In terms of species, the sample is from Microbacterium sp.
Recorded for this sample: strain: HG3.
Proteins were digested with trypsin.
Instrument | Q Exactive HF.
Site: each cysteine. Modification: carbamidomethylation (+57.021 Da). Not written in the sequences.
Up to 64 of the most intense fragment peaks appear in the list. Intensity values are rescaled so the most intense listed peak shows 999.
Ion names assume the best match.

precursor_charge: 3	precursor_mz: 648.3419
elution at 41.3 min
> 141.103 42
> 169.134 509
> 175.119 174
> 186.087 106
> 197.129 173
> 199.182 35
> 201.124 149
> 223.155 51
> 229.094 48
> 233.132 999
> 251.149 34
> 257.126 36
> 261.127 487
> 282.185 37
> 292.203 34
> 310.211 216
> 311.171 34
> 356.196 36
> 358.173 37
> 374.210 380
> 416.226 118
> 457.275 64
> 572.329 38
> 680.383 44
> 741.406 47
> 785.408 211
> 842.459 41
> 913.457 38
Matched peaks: y1 at 175.119, internal GQ at 186.087, b2-CH4SO at 197.129, a2 at 233.132, internal NAA at 257.126, b2 at 261.127, b3-CH4SO at 310.211, b3-H2O at 356.196, b3 at 374.210, y4 at 416.226, y5 at 572.329, y16++ at 785.408, y9-NH3 at 913.457
Best match: M(+15.99)LLGQVNAAVGATERPGSR (prob. 0.90)
Mods: oxidation on M1
Elemental formula: C80H139N27O27S
Calculated monoisotopic mass: 1942.0054 Da
Precursor mass error: -0.8 ppm
Backbone bonds with an ion: 5 of 18
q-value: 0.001
Measured neutral mass: 1942.004 Da
Residues whose order the peaks leave open: M1-L2, G4-E14, P16-S18